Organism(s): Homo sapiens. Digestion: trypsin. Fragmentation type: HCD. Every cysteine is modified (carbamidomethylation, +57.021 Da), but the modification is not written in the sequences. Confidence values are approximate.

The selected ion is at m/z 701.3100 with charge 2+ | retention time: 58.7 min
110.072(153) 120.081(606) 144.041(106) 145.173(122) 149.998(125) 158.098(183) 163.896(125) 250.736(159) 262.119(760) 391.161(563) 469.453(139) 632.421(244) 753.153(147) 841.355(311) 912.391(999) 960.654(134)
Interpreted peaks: 912.391: y8, 262.119: b2, 120.081: immonium F, 391.161: b3, 841.355: y7
Best hit: FNEVAAQ(+0.98)YSEDK, high
Mass error: -3.0 ppm
Matched intensity: 66%
Cleavages seen: 4 of 11
From protein: Peptidyl-prolyl cis-trans isomerase NIMA-interacting 4 (PIN4, Q9Y237)
Organism: Homo sapiens